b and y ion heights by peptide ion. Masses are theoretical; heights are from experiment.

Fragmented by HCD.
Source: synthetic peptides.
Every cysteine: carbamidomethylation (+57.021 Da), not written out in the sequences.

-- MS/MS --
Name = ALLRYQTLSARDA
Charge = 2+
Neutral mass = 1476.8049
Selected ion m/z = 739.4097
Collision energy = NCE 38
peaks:
185.128[30] <b2>
205.082[6] <y2>
298.213[4] <b3>
361.183[4] <y3>
423.745[5] <b7++>
432.220[5] <y4>
454.314[14] <b4>
519.252[10] <y5>
590.807[4] <y10++>
617.377[3] <b5>
632.336[9] <y6>
637.372[15] <b11++>
647.349[4] <y11++>
694.886[24] <b12++>
703.891[100] <y12++>
733.384[19] <y7>
745.436[9] <b6>
846.483[15] <b7>
861.442[17] <y8>
959.567[9] <b8>
1024.506[34] <y9>
1117.636[5] <b10>

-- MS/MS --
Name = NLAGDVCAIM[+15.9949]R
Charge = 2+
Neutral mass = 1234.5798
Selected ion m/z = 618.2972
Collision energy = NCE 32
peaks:
175.119[13] <y1>
228.134[100] <b2>
299.171[42] <b3>
322.154[10] <y2>
333.657[3] <y5++>
383.191[3] <y6++>
435.238[8] <y3>
471.220[5] <b5>
504.734[3] <y9++>
506.276[17] <y4>
570.288[3] <b6>
666.306[44] <y5>
765.375[28] <y6>
880.402[14] <y7>
937.423[79] <y8>
1008.460[95] <y9>

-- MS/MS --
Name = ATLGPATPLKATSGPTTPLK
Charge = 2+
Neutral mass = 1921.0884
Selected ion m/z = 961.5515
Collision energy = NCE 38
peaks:
147.113[36] <y1>
173.092[22] <b2>
260.197[23] <y2>
343.198[13] <b4>
357.250[100] <y3>
458.297[14] <y4>
550.819[3] <y11++>
612.335[5] <b7>
655.888[5] <y13++>
656.398[26] <y6>
713.419[26] <y7>
790.456[10] <y16++>
800.451[19] <y8>
818.967[10] <y17++>
901.499[20] <y9>
972.536[32] <y10>
1021.604[3] <b11>
1100.631[14] <y11>
1213.715[4] <y12>
1266.705[8] <b14>
1310.768[54] <y13>
1411.816[9] <y14>

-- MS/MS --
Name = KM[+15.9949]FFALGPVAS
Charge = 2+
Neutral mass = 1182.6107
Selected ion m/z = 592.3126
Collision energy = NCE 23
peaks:
106.050[9] <y1>
177.087[70] <y2>
276.138[5] <b2>
373.208[26] <y4>
406.212[18] <b7++>
423.206[5] <b3>
430.230[45] <y5>
504.273[100] <b9++>
539.791[64] <b10++>
543.314[13] <y6>
570.274[12] <b4>
614.351[8] <y7>
641.312[20] <b5>
754.396[53] <b6>
761.419[2] <y8>
811.417[73] <b7>
908.470[2] <b8>
1007.538[52] <b9>
1078.575[3] <b10>

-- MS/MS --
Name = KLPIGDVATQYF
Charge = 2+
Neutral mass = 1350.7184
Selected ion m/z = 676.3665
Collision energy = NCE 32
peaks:
166.086[65] <y1>
242.186[21] <b2>
312.689[1] <b6++>
329.150[98] <y2>
339.239[2] <b3>
362.224[3] <b7++>
397.742[6] <b8++>
448.266[9] <b9++>
452.323[13] <b4>
457.208[4] <y3>
509.345[4] <b5>
512.295[4] <b10++>
558.256[2] <y4>
593.827[4] <b11++>
624.372[27] <b6>
723.440[37] <b7>
794.477[53] <b8>
895.525[29] <b9>
1023.583[100] <b10>
1110.547[8] <y10>
1186.647[9] <b11>

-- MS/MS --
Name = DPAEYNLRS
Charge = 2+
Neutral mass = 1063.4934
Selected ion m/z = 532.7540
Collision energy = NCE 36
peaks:
106.050[11] <y1>
213.087[49] <b2>
262.151[10] <y2>
284.124[36] <b3>
375.235[9] <y3>
413.167[10] <b4>
475.241[8] <y8++>
489.278[26] <y4>
652.341[87] <y5>
781.384[92] <y6>
852.421[100] <y7>

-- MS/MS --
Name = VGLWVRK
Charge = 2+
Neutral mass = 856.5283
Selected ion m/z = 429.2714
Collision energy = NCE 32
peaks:
147.113[5] <y1>
157.097[15] <b2>
270.181[4] <b3>
294.684[17] <y4++>
303.214[7] <y2>
351.227[20] <y5++>
379.737[33] <y6++>
402.282[34] <y3>
456.261[3] <b4>
555.329[2] <b5>
588.362[100] <y4>
701.446[25] <y5>
711.430[1] <b6>
758.467[96] <y6>

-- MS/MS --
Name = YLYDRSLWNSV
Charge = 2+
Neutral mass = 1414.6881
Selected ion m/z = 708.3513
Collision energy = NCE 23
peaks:
118.086[5] <y1>
205.118[47] <y2>
277.155[63] <b2>
319.161[27] <y3>
505.241[18] <y4>
549.274[7] <b8++>
570.278[11] <y9++>
606.296[32] <b9++>
626.820[6] <y10++>
649.812[55] <b10++>
711.346[7] <b5>
798.378[6] <b6>
861.458[6] <y7>
911.462[59] <b7>
976.485[21] <y8>
1097.542[100] <b8>
1139.548[94] <y9>
1211.584[53] <b9>
1252.632[6] <y10>

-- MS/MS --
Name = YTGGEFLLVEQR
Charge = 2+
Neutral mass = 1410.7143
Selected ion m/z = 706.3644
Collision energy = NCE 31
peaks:
175.119[11] <y1>
265.118[31] <b2>
303.178[33] <y2>
322.140[2] <b3>
379.161[5] <b4>
432.220[38] <y3>
508.204[7] <b5>
531.289[50] <y4>
624.833[1] <y11++>
644.373[70] <y5>
655.272[3] <b6>
757.457[49] <y6>
768.356[3] <b7>
904.525[56] <y7>
1033.568[13] <y8>
1090.589[17] <y9>
1147.611[100] <y10>
1248.658[17] <y11>

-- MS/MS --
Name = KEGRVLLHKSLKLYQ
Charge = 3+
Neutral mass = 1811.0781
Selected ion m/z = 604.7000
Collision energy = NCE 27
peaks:
147.076[100] <y1>
310.140[24] <y2>
398.756[5] <b7++>
440.269[11] <y7++>
467.285[58] <b8++>
508.798[18] <y8++>
531.333[50] <b9++>
574.849[5] <b10++>
631.391[5] <b11++>
695.438[18] <b12++>
751.435[37] <y6>
751.980[37] <b13++>
777.978[18] <y13++>
796.504[18] <b7>
833.512[58] <b14++>
842.499[21] <y14++>
879.530[24] <y7>
933.563[13] <b8>
1016.589[5] <y8>

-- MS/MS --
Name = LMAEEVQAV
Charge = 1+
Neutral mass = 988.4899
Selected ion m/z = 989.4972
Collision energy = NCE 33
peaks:
118.086[26] <y1>
189.123[4] <y2>
245.132[100] <b2>
316.169[82] <b3>
317.182[22] <y3>
416.250[3] <y4>
445.212[64] <b4>
574.254[73] <b5>
673.323[28] <b6>
801.381[8] <b7>
872.418[7] <b8>

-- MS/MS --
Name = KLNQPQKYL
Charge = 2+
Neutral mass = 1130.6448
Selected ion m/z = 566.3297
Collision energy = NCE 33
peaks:
132.102[12] <y1>
242.186[29] <b2>
291.174[12] <b5++>
295.165[100] <y2>
356.229[18] <b3>
423.260[47] <y3>
484.288[47] <b4>
500.782[65] <b8++>
581.341[18] <b5>
648.372[76] <y5>
709.399[94] <b6>
837.494[94] <b7>
890.473[35] <y7>
1003.557[24] <y8>